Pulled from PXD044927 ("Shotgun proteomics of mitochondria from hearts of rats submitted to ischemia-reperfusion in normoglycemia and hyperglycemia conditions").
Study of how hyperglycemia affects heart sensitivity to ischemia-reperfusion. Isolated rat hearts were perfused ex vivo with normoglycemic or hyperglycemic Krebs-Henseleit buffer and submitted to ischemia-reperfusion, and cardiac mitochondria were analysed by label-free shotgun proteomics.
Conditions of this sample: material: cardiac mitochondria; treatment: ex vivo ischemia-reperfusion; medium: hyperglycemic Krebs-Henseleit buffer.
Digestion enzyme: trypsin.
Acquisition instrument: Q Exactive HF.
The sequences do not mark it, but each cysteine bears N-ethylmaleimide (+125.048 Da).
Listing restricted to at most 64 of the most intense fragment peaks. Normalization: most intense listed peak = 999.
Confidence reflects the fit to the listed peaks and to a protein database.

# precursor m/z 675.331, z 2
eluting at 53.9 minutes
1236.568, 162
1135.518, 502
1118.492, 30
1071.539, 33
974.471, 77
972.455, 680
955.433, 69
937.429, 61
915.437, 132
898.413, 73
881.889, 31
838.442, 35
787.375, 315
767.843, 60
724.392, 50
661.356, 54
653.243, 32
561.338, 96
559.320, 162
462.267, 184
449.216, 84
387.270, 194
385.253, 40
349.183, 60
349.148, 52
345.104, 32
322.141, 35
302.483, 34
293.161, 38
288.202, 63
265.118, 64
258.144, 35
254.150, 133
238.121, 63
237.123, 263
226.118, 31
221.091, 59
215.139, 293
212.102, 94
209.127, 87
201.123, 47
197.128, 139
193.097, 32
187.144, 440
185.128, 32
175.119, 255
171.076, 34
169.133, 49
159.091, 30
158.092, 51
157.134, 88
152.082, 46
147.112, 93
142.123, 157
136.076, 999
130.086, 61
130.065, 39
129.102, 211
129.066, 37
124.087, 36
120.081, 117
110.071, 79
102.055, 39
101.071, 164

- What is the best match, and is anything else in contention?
  ITYGQCGDVLR
Probability correct: 99%

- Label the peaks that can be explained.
  y1 = 175.119; y2 = 288.202; y3 = 387.270; y5 = 559.320; y6 = 787.375; y7 = 915.437; y8 = 972.455; y9 = 1135.518; y10 = 1236.568; b2 = 215.139; y1-NH3 = 158.092; y7-NH3 = 898.413; y7-H2O²⁺ = 449.216; y8-NH3 = 955.433; y9-NH3 = 1118.492; b2-H2O = 197.128; a2 = 187.144; int(YG-CO) = 193.097; int(YG) = 221.091; int(TY-CO) = 237.123; int(TY) = 265.118; int(TYG) = 322.141; int(YGQ) = 349.148; Imm-Q = 101.071; Imm-Y = 136.076

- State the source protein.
  Myosin light chain 3 (Myl3, P16409), residues 76 to 86; it is shared, with other genes numbering 1.

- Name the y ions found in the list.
  y1, y2, y3, y5, y6, y7, y8, y9 and y10.

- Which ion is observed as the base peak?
  m/z 136.076 is assigned as Imm-Y, that is, the immonium ion of tyrosine.